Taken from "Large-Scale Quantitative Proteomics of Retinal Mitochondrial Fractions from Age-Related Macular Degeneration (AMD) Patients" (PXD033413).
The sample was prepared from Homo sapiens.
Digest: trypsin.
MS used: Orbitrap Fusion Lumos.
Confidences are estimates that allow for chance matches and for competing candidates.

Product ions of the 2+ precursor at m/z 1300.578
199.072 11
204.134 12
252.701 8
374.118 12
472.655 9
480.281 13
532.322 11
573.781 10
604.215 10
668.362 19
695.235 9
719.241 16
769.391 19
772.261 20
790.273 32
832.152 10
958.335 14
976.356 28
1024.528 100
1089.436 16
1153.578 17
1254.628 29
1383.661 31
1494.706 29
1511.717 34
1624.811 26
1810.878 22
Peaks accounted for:
204.13  y2
480.28  y4
668.36  y6
1024.53  y10
1153.58  y11
1254.63  y12
1383.66  y13
1511.72  y14
1624.81  y15
1810.88  y16
719.24  b6
790.27  b7
976.36  b8
1089.44  b9
1494.71  y14-NH3
199.07  b2-H2O
772.26  b7-H2O
958.34  b8-H2O
374.12  EDE internal
Assignment: DTEDEEAWIQETEPSATSTYLGK
Chance of being right: 99%
Chemical formula: C111H166N26O46 | Monoisotopic mass: 2599.1450 Da | Explained intensity: 85% | Bond coverage: 11 of 22 | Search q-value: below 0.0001 | Source protein: Spectrin alpha chain, erythrocytic 1 (SPTA1, P02549) | Taxon: Homo sapiens